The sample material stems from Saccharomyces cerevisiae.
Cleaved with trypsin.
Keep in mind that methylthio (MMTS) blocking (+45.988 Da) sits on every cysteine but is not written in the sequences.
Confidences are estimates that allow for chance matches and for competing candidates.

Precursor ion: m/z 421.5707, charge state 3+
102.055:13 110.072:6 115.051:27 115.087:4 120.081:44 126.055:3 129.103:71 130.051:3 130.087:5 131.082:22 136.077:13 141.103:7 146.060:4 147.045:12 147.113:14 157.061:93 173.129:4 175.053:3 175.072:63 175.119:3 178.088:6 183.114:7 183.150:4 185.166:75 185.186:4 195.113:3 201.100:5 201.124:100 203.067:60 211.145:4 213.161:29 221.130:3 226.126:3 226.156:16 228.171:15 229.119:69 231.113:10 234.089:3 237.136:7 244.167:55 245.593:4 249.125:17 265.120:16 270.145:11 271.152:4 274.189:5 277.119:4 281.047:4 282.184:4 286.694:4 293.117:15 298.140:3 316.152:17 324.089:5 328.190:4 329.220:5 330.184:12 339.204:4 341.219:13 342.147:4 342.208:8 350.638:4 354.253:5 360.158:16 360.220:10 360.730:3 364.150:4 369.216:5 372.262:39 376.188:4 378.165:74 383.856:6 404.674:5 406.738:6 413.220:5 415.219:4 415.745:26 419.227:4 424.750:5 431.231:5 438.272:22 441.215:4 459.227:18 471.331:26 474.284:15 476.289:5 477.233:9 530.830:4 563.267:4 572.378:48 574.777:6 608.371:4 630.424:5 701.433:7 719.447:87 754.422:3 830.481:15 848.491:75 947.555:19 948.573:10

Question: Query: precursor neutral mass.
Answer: 1261.690 Da [(m/z − 1.00728) × 3].

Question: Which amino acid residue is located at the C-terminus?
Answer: K, lysine.

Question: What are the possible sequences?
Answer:
- SDIVEFTVKPK: very strong

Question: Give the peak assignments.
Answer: 102.055: immonium E; 120.081: immonium F; 129.103: y1-H2O; 130.087: y1-NH3; 147.113: y1; 175.072: a2; 203.067: b2; 226.156: y2-H2O; 244.167: y2; 286.694: y5++; 298.140: b3-H2O; 316.152: b3; 328.190: DIV internal; 329.220: TVK internal; 354.253: y3-H2O; 360.158: EFT-H2O internal; 372.262: y3; 376.188: VEF internal; 378.165: EFT internal; 415.219: b4; 415.745: y7-H2O++; 424.750: y7++; 471.331: y4; 474.284: y8++; 476.289: FTVK internal; 477.233: VEFT internal; 530.830: y9++; 572.378: y5; 701.433: y6-H2O; 719.447: y6; 830.481: y7-H2O; 848.491: y7; 947.555: y8

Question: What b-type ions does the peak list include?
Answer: b2, b3 and b4.

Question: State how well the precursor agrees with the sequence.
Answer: The m/z calculates to 421.5712, so the error is -1.2 ppm.